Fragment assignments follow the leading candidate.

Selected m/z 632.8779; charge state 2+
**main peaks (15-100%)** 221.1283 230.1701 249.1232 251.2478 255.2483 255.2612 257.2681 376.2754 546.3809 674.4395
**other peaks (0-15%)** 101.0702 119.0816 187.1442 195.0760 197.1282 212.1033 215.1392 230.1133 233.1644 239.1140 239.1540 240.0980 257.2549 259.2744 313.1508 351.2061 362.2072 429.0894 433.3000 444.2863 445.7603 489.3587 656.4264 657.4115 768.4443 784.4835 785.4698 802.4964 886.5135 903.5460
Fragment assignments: 376.2754 is y1 | 489.3587 is y2 | 546.3809 is y3 | 674.4395 is y4 | 802.4964 is y5 | 903.5460 is y6 | 249.1232 is b2 | 362.2072 is b3 | 656.4264 is y4-H2O | 657.4115 is y4-NH3 | 785.4698 is y5-NH3 | 886.5135 is y6-NH3 | 221.1283 is a2 | 187.1442 is internal-IT-CO | 197.1282 is internal-IT-H2O | 212.1033 is internal-TQ-H2O | 215.1392 is internal-IT | 230.1133 is internal-TQ | 101.0702 is imm Q | 230.1701 is intact tag
Best match: TFITQQGIK[TMT6plex]
Chance of being right: 99%
PTMs: a TMT 6/10/11-plex tag on K9 | Chemical formula: C55[13C]4H98N13[15N]O16 | Monoisotopic mass: 1263.7390 Da | Stretches of unproven order: T1-F2

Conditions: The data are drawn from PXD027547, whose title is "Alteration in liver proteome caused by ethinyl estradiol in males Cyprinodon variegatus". The sample was taken from Cyprinodon variegatus. Sample details: run type: fraction series; material: liver; sex: male; TMT mix: 5 ethinyl estradiol 100 ng/L pools and 5 solvent control (DMSO) pools; time: 7 days exposure. Digestion protease: trypsin. Spectra from LTQ Orbitrap Elite.